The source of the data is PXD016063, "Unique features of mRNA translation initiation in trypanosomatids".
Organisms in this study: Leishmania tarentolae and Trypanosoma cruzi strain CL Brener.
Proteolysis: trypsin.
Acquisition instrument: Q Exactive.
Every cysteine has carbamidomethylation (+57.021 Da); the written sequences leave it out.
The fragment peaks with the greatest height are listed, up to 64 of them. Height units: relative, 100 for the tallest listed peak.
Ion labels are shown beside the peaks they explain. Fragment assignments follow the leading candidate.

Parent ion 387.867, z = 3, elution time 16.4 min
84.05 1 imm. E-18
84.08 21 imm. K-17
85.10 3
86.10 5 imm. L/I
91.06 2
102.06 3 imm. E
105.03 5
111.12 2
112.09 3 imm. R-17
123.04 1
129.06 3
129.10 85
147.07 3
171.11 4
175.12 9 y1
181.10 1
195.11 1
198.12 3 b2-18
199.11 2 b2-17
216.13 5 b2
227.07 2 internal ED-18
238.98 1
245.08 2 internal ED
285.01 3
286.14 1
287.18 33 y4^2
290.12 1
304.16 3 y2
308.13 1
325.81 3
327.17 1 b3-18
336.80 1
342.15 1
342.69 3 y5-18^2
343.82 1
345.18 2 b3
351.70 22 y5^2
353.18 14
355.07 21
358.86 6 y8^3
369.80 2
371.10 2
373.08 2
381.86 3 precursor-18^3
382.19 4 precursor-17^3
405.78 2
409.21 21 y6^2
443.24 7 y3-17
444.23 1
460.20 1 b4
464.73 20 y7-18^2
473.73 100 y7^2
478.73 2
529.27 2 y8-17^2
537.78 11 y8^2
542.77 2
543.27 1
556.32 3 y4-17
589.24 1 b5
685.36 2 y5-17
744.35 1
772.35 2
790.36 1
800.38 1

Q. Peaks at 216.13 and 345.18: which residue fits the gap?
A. The separation is 129.05, consistent with glutamate (E) at residue mass 129.04.

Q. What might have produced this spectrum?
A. SKEDEIRER
Confidence: almost certain